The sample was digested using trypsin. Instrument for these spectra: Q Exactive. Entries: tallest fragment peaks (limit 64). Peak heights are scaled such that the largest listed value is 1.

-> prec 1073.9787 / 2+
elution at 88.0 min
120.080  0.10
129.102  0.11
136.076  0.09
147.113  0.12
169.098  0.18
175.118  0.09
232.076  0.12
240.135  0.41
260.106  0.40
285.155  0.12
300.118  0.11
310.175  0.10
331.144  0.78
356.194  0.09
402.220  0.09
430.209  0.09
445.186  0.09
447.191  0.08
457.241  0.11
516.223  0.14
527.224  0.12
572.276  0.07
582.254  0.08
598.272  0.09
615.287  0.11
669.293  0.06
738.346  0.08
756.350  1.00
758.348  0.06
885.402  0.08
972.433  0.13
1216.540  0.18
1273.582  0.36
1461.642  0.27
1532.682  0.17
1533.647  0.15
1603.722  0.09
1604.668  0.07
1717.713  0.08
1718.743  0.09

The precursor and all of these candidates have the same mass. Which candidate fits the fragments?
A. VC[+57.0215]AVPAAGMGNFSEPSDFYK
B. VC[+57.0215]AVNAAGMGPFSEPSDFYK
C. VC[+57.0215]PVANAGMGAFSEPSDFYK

VC[+57.0215]AVNAAGMGPFSEPSDFYK, option B. Matched fragment ions of the b and y series: 10 for A, 16 for B and 8 for C.

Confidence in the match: almost certain, 99%
Ion assignments: 120.080 (immonium F), 129.102 (y(1)-H2O+), 136.076 (immonium Y), 147.113 (y(1)+), 232.076 (internal-C[+57.0215]A), 260.106 (b(2)+), 285.155 (internal-AVN), 300.118 (internal-PSD), 310.175 (y(2)+), 331.144 (b(3)+), 356.194 (internal-AVNA), 402.220 (a(4)+), 430.209 (b(4)+), 445.186 (internal-C[+57.0215]AVN), 447.191 (internal-PSDF), 457.241 (y(3)+), 527.224 (b(5)-NH3+), 572.276 (y(4)+), 598.272 (b(6)-NH3+), 615.287 (b(6)+), 669.293 (b(7)-NH3+), 738.346 (y(6)-H2O+), 756.350 (y(6)+), 885.402 (y(7)+), 972.433 (y(8)+), 1216.540 (y(10)+), 1273.582 (y(11)+), 1461.642 (y(13)+), 1532.682 (y(14)+), 1603.722 (y(15)+)